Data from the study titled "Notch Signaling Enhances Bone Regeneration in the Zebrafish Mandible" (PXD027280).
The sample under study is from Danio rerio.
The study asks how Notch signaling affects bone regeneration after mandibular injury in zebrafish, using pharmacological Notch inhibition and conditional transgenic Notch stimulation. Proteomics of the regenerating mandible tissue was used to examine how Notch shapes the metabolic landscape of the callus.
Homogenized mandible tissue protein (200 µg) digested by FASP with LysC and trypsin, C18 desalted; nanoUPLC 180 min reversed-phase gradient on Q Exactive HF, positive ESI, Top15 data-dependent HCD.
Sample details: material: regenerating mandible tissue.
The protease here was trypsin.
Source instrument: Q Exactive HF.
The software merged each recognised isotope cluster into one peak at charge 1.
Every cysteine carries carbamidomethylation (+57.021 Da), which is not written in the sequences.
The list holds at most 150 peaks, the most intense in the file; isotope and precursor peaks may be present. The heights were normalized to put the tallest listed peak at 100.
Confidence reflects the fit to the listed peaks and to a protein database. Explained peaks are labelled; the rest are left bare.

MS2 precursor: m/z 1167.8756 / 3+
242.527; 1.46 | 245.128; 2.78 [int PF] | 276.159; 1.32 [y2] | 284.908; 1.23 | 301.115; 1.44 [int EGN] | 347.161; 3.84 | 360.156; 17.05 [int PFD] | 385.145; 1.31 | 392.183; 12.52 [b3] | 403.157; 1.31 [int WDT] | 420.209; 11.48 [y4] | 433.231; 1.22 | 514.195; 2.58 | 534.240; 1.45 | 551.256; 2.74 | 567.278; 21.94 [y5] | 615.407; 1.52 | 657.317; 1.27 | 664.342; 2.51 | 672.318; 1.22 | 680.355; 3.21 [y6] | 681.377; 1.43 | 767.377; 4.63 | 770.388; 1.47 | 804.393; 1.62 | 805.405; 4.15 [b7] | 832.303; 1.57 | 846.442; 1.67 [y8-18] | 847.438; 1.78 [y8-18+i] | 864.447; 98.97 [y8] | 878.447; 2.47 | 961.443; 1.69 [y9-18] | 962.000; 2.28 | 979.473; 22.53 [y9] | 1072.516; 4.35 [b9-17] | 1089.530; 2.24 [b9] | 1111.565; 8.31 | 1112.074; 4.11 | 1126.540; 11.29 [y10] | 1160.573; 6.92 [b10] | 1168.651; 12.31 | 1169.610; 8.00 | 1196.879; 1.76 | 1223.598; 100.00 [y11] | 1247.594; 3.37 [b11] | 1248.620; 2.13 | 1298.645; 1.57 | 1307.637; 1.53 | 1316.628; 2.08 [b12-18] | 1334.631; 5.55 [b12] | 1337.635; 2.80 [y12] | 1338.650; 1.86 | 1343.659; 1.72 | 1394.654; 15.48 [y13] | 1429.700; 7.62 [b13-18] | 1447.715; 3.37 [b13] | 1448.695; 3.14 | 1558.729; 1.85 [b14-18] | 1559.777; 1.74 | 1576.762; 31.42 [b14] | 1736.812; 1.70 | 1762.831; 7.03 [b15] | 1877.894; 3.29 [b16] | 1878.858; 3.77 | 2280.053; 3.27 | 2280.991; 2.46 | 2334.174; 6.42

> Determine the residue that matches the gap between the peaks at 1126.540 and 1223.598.
The distance between the peaks is 97.058, which fits the residue mass of proline (P), 97.053.

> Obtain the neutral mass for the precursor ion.
3500.605 Da, calculated as (m/z − 1.00728) × 3.

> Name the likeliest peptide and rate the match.
1) DLYLSNVFHASSLEWDTEGNPFDPSIFGSEK	near certain, 99%

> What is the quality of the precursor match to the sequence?
The m/z should be 1167.8756 in theory, so the error is 0.0 ppm.

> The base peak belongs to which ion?
mz=1223.598; ion=y11; description=the last 11 residues (PFDPSIFGSEK), charge 1+